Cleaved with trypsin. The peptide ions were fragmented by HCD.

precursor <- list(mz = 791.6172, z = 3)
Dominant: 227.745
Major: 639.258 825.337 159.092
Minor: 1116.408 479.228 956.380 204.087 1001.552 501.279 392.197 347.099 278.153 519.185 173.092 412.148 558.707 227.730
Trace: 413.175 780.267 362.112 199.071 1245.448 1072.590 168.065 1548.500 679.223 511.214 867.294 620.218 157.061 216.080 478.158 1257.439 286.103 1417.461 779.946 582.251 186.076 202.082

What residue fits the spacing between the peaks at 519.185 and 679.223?
The match is cysteine (C) with carbamidomethylation: gap 160.038, residue mass 160.031.

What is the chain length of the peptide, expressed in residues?
The peptide is 20 residues long.

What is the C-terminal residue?
Lysine (K).

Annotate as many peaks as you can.
278.153 y2, 392.197 y3, 479.228 y4, 639.258 y5, 825.337 y6, 413.175 y6++, 956.380 y7, 1116.408 y8, 558.707 y8++, 1245.448 y9, 173.092 b2, 519.185 b5, 679.223 b6, 780.267 b7, 867.294 b8, 1257.439 b12, 1417.461 b13, 1548.500 b14, 202.082 internal-SN, 347.099 internal-C[Carbamidomethyl]GE, 362.112 internal-C[Carbamidomethyl]SN, 478.158 internal-C[Carbamidomethyl]MW, 159.092 imm W

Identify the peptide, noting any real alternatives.
TAC[Carbamidomethyl]GEC[Carbamidomethyl]TSSSSEC[Carbamidomethyl]MWC[Carbamidomethyl]SNMK (confidence 99%)